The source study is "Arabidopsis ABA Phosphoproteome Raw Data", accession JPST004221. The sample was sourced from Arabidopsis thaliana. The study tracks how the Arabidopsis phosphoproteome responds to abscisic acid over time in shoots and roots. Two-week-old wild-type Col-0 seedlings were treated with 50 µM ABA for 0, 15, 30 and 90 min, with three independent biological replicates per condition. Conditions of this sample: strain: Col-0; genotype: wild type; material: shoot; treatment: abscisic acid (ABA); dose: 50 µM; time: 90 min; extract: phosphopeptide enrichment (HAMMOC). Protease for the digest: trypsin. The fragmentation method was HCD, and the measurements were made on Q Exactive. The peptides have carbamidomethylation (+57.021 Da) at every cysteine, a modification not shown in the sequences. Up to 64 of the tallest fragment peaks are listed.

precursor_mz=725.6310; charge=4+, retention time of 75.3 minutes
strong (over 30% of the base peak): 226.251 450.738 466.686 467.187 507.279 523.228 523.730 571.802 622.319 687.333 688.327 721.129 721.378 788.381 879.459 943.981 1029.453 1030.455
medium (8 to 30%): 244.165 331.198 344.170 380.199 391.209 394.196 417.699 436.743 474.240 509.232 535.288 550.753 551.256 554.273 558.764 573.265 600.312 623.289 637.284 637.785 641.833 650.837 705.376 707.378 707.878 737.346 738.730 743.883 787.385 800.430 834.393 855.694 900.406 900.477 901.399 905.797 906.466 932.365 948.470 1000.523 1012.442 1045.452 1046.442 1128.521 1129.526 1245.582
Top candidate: ALNDHHVLLEGTLLKPNM(+15.99)VTPGSDSPK (firm)
Monoisotopic mass: 2898.4909 Da
Cleavages seen: 14 of 26
Measured neutral mass: 2898.495 Da
Order not fixed by the main ion series: A1-L2, N3-H5, H6-V7, L14-K15, P16-V19, P21-D24, P26-K27
Peak annotations: 687.33 (y7), 450.74 (b8(2+)), 571.80 (b10(2+)), 721.38 (parent-NH3(4+)), 879.46 (y17(2+)), 507.28 (b9(2+)), 721.13 (parent-H2O(4+)), 943.98 (y18(2+)), 788.38 (y8), 787.39 (b7), 623.29 (y12(2+)), 394.20 (b7(2+)), 1245.58 (y12), 509.23 (y10-NH3(2+)), 344.17 (y7(2+)), 743.88 (y14(2+)), 600.31 (b11(2+)), 1000.52 (y19(2+)), 900.48 (b8), 641.83 (b12-H2O(2+)), 905.80 (y25(3+)), 244.17 (y2), 707.88 (b13(2+)+i), 650.84 (b12(2+)), 551.26 (b5), 800.43 (y15(2+)), 331.20 (y3), 707.38 (b13(2+))